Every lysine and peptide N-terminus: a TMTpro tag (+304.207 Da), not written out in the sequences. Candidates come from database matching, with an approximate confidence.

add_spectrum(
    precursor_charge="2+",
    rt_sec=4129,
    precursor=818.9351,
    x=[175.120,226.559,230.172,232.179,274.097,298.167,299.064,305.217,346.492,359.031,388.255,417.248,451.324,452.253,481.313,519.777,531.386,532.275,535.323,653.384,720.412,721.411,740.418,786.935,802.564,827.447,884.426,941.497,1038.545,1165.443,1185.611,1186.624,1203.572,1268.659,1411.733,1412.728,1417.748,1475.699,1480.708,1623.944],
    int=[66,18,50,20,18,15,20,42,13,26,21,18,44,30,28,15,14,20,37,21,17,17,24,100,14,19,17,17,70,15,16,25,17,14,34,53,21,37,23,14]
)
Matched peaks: [(786.935, "prec-CH4SO++"), (1038.545, "y7"), (451.324, "y1"), (305.217, "whole tag"), (535.323, "b2-CH4SO"), (452.253, "b1"), (740.418, "y4"), (653.384, "y3"), (827.447, "y5"), (941.497, "y6"), (1185.611, "y8"), (519.777, "y7++")]
Suggested sequence: M(ox)FPNSSSDK (confidence 99%)
Chemical formula: C58[13C]14H115N13[15N]4O23S; Mass error: +8.1 ppm; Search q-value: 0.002; Protein match: SLIT-ROBO Rho GTPase-activating protein 3 (Srgap3, Q812A2); Taxon: Mus musculus; Neutral mass: 1635.856 Da; Stretches of unproven order: S7-D8

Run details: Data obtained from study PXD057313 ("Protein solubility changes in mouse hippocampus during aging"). The specimen is from Mus musculus. Experimental condition: run type: fraction series; material: hippocampus; fraction: 8. Digestion protease: trypsin. Which instrument and fragmentation? Orbitrap Exploris 480 and HCD.